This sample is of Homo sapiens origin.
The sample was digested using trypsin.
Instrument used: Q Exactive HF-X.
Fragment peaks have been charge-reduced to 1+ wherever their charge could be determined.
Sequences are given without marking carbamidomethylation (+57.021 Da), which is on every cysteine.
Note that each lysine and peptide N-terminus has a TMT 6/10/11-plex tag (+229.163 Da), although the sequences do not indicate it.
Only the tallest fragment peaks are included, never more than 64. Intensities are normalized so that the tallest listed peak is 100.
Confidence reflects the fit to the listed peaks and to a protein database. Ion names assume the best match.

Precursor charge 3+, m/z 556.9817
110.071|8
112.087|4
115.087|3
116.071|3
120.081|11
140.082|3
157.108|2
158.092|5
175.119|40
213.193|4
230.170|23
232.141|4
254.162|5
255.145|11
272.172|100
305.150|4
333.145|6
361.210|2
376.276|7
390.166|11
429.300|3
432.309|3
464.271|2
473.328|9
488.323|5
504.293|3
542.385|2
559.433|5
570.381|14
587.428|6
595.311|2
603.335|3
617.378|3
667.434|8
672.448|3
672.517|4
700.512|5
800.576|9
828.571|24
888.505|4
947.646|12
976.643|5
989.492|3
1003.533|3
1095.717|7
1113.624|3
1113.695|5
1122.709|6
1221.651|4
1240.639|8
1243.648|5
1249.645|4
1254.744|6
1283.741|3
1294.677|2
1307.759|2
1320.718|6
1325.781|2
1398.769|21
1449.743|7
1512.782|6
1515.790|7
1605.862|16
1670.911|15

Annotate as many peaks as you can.
175.12: y1 | 272.17: y2 | 587.43: b1 | 700.51: b2 | 828.57: b3 | 488.32: b4++ | 1122.71: b5 | 157.11: y1-H2O | 158.09: y1-NH3 | 254.16: y2-H2O | 255.15: y2-NH3 | 559.43: a1 | 672.52: a2 | 800.58: a3 | 112.09: imm(R-NH3) | 120.08: imm(F) | 230.17: whole tag

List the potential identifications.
{"KLQFFCDPR": 0.99}

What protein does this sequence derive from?
Acylglycerol kinase, mitochondrial (AGK, Q53H12), residues 403 to 411.

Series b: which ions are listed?
b1, b2, b3, b4 and b5.

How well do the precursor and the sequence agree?
We calculate m/z 556.9814, so the error is +0.6 ppm.